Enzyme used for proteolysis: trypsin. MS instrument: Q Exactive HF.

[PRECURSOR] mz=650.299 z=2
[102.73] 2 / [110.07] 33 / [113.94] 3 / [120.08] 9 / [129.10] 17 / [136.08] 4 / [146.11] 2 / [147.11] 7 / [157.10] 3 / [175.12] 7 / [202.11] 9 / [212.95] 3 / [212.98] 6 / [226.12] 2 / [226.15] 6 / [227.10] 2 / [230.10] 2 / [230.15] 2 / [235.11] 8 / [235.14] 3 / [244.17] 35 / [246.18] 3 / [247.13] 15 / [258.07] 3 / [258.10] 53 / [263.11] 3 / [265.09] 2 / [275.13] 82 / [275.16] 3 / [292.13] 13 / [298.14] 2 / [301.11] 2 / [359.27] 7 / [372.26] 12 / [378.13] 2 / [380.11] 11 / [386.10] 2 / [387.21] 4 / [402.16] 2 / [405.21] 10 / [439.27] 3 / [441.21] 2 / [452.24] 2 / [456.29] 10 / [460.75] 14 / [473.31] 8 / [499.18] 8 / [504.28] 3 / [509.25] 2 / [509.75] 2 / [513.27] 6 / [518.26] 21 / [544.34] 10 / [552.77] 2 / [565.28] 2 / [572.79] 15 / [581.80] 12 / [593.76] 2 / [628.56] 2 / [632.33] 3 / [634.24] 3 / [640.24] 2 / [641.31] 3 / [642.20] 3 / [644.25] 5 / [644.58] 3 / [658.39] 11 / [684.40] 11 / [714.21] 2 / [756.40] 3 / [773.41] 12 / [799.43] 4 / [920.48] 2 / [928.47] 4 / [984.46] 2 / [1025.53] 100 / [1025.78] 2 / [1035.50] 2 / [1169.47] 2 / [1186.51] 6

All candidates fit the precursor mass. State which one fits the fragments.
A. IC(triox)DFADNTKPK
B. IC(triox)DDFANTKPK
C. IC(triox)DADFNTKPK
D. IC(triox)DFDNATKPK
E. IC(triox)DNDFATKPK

D, peptide IC(triox)DFDNATKPK. How many b and y ions match? 14 for A, 14 for B, 12 for C, 17 for D and 13 for E.

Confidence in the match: 0.90
Marked peaks: 120.08 is Imm-F; 129.10 is y1-H2O; 147.11 is y1; 226.15 is y2-H2O; 244.17 is y2; 265.09 is b2; 301.11 is int DNA; 372.26 is y3; 380.11 is b3; 387.21 is y7++; 402.16 is int DNAT; 452.24 is y8-NH3++; 460.75 is y8++; 473.31 is y4; 509.25 is y9-H2O++; 509.75 is y9-NH3++; 518.26 is y9++; 544.34 is y5; 593.76 is y10++; 642.20 is b5; 658.39 is y6; 756.40 is y7-NH3; 773.41 is y7; 920.48 is y8; 1035.50 is y9; 1169.47 is y10-NH3; 1186.51 is y10